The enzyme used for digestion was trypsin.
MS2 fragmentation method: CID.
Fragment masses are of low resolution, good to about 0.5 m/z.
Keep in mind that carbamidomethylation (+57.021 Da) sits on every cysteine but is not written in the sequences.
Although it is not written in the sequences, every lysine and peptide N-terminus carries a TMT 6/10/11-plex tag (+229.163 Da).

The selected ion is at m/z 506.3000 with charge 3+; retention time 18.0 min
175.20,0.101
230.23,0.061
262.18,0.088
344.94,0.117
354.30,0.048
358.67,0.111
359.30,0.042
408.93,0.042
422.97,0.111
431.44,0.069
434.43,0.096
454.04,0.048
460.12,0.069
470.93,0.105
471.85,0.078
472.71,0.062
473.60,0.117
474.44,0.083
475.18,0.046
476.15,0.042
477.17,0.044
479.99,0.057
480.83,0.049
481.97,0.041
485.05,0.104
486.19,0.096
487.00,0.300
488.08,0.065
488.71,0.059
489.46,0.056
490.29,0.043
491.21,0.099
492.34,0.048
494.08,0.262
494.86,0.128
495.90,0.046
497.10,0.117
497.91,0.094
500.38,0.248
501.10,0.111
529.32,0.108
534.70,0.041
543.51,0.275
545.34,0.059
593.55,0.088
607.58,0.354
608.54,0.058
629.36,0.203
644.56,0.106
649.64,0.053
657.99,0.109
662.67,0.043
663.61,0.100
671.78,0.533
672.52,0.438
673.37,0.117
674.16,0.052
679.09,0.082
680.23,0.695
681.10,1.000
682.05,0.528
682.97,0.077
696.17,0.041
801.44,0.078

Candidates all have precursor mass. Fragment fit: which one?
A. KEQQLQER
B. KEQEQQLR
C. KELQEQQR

Answer: A
A count of matched b and y ions gives 10 for A, 7 for B and 8 for C.

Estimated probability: 0.98
Peaks accounted for: 175.20 is y1 +R, 545.34 is y4 +LQE, 801.44 is y6 +QQ, 358.67 is b2^2+ +KE, 422.97 is b3^2+ +Q, 487.00 is b4^2+ +Q, 543.51 is b5^2+ +L, 607.58 is b6^2+ +Q, 671.78 is b7^2+ +E, 500.38 is p-H2O^3+